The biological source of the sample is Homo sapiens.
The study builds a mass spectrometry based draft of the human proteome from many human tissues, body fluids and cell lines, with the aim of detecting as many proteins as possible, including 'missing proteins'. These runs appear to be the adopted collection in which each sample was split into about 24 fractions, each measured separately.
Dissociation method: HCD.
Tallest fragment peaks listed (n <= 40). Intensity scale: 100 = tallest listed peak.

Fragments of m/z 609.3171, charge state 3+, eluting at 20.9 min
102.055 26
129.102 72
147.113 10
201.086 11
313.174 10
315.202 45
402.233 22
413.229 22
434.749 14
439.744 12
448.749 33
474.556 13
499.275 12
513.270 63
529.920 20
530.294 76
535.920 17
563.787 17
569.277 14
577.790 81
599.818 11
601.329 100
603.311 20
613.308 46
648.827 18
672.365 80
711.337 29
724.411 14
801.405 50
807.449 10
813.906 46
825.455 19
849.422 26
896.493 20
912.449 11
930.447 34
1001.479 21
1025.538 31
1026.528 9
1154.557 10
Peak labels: 147.113: y1 +K, 315.202: y3 +PA, 402.233: y4 +S, 530.294: y6 +GA, 601.329: y7 +A, 672.365: y8 +A, 801.405: y9 +E, 930.447: y10 +E, 1001.479: y11 +A, 813.906: y17(2+), 849.422: y18(2+) +A, 313.174: b6(2+), 724.411: b7 +V, 825.455: b8 +T, 413.229: b8(2+), 896.493: b9 +A, 448.749: b9(2+), 1025.538: b10 +E, 513.270: b10(2+), 577.790: b11(2+) +E, 613.308: b12(2+) +A, 648.827: b13(2+) +A, 129.102: y1-H2O, 912.449: y10-H2O, 807.449: b8-H2O, 439.744: b9-H2O(2+), 569.277: b11-NH3(2+), 603.311: p-H2O(3+), 201.086: int(AE), 102.055: E immonium
Proposed peptide: KAPRGDVTAEEAAGASPAK, 99%
Chemical formula: C76H128N24O28 | Monoisotopic mass: 1824.9330 Da | Precursor error: -1.9 ppm | Explained intensity: 87% | Bond coverage: 13 of 18 | Organism: Homo sapiens | Measured neutral mass: 1824.929 Da | Order taken from the database: P3-D6, G14-A15, P17-A18